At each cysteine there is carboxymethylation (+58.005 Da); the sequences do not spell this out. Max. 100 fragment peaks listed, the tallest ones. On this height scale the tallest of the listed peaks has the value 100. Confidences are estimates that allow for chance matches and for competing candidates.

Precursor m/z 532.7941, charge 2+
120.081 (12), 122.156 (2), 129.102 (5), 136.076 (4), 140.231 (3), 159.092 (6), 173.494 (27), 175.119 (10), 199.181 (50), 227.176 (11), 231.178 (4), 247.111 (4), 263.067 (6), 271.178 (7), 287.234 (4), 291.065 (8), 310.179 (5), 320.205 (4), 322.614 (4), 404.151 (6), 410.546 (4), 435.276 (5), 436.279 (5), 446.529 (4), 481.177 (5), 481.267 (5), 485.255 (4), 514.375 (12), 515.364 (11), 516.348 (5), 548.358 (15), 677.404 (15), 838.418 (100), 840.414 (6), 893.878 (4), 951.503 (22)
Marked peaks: y1 +R = 175.119, y3 +FI = 435.276, y4 +L = 548.358, y5 +E = 677.404, y6 +C = 838.418, y7 +L = 951.503, b2 +LL = 227.176, y2-NH3 = 271.178, a2 = 199.181, int(CE) = 291.065, int(LCE) = 404.151, imm F = 120.081
Best hit: LLCELFIR (99%)
Modified residues: only the fixed ones | Calculated mass: 1063.5736 Da | Backbone bonds with an ion: 6 of 7 | Species: Homo sapiens | Measured neutral mass: 1063.574 Da

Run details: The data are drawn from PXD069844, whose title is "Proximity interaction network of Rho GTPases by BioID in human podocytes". Sample organism: Homo sapiens. Experimental condition: material: immortalized podocytes, streptavidin pulldown; treatment: BioID bait Cdc42; genotype: wild type. The protein sample was treated with trypsin for digestion. The peptides were measured on Orbitrap Fusion.